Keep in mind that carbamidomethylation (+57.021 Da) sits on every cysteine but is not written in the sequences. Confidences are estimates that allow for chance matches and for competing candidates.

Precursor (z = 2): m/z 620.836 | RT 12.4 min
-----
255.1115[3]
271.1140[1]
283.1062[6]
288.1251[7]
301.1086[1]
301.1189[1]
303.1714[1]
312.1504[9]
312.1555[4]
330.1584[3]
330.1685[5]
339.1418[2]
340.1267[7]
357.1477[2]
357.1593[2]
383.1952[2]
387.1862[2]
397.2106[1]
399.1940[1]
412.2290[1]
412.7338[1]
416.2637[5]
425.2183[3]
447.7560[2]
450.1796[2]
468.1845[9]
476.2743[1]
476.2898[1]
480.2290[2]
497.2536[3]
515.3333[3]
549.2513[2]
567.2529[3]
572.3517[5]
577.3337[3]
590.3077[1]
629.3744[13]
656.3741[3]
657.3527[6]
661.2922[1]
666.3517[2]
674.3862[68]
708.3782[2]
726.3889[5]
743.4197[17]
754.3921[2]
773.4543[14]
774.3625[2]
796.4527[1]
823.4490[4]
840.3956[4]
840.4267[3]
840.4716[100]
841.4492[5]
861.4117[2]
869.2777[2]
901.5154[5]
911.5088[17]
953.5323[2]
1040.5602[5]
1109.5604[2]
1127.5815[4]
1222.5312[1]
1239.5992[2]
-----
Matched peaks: no ion series assigned
Peptide call: not identified

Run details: Proteins were proteolysed with trypsin. Which instrument? timsTOF Pro.